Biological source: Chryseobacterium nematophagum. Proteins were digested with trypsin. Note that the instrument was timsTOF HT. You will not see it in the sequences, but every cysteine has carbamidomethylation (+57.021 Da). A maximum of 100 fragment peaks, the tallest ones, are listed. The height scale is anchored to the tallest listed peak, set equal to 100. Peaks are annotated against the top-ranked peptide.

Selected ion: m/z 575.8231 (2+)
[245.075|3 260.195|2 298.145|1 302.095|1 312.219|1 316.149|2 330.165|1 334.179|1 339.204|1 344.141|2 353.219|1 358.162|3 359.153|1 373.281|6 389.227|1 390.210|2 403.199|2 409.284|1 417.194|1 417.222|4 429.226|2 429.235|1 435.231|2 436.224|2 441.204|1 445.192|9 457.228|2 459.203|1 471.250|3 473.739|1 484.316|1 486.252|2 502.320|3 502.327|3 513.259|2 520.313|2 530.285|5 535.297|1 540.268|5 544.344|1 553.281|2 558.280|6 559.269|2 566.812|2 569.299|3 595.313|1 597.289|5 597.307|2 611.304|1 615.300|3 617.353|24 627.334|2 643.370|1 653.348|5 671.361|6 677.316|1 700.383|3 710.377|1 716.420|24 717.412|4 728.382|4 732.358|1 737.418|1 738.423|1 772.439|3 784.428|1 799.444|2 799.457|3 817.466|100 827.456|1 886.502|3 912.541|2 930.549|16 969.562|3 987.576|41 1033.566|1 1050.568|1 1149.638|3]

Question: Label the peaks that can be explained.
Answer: y7 at 817.466, y9 at 987.576, y5 at 617.353, y6 at 716.420, y8 at 930.549, internal TVDE at 445.192, y3 at 373.281, internal DEL at 358.162, y4 at 502.327, y9-H2O at 969.562, y7-H2O at 799.457, y8-H2O at 912.541, p-H2O^2+ at 566.812, internal VDEL at 457.228, internal TVD at 316.149, y2 at 260.195, b4 at 435.231, internal ITVD at 429.235, b3 at 334.179, y4-H2O at 484.316

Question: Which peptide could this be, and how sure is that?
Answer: YGITVDELLK - almost certain, 99%